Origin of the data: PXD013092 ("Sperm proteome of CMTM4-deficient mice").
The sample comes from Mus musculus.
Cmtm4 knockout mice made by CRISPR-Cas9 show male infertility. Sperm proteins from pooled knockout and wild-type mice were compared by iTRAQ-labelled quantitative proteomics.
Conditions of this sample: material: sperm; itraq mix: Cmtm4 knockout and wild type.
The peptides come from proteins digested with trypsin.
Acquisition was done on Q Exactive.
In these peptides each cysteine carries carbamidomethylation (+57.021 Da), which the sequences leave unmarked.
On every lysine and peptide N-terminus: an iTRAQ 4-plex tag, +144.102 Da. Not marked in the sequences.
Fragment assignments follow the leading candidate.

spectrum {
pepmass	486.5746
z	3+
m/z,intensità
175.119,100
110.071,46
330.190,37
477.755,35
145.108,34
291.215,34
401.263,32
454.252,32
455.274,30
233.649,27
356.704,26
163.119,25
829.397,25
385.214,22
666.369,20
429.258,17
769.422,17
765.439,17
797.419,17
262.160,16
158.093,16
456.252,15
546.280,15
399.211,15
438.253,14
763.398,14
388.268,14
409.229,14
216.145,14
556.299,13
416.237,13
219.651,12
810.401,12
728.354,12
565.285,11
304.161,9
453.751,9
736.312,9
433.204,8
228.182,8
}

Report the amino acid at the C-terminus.
R = arginine.

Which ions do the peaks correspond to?
110.07 is H immonium, 145.11 is intact tag, 158.09 is y1-17, 175.12 is y1, 216.15 is b1, 233.65 is b3^2+, 262.16 is b4^2+, 304.16 is y2, 433.20 is y3, 736.31 is y6

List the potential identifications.
ALHGAQTSDEER
Confidence: 0.99
Also possible: none

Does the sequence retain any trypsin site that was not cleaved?
None were missed.

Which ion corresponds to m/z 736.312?
The identity of the m/z 736.312 peak is y6: the last 6 residues (TSDEER), charge 1+.

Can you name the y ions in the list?
y1, y2, y3 and y6.